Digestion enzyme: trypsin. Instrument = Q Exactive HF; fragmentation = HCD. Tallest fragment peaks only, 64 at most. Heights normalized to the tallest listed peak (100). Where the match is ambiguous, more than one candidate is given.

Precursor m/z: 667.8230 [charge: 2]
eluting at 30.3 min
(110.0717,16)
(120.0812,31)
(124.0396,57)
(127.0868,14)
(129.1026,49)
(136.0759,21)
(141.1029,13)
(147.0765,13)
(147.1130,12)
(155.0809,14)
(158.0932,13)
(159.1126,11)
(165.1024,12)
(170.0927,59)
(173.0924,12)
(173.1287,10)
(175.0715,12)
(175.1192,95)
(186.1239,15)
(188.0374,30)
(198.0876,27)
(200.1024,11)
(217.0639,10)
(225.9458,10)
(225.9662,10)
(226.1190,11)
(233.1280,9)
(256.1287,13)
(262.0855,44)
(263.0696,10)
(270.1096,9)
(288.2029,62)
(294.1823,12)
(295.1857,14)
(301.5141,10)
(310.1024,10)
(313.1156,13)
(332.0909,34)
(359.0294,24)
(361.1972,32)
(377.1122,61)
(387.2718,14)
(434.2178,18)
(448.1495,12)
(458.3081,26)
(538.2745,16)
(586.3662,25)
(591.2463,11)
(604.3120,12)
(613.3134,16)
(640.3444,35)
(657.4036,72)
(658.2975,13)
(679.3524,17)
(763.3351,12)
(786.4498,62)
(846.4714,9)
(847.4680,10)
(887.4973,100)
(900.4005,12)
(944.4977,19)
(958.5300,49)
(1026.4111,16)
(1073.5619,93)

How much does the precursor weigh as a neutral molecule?
(m/z − 1.00728) × 2 = 1333.631 Da.

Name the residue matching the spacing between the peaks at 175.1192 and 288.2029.
The spacing comes out at 113.0837. That corresponds to leucine or isoleucine (L/I), residue mass 113.0841.

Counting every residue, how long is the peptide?
Number of residues: 12.

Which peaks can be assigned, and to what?
- y8, 887.50
- y1, 175.12
- y10, 1073.56
- y6, 657.40
- y2, 288.20
- y7, 786.45
- b3, 377.11
- y9, 958.53
- b2, 262.09
- b2-CH4SO, 198.09
- y4, 458.31
- y5, 586.37
- y3, 387.27
- AT-H2O internal, 155.08
- y1-NH3, 158.09
- b3-CH4SO, 313.12
- b4, 448.15
- AT internal, 173.09
- AQ internal, 200.10
- M[Oxidation]D internal, 263.07

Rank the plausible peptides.
#1 [Carbamidomethyl]-GM[Oxidation]DATEAQAVLR 90%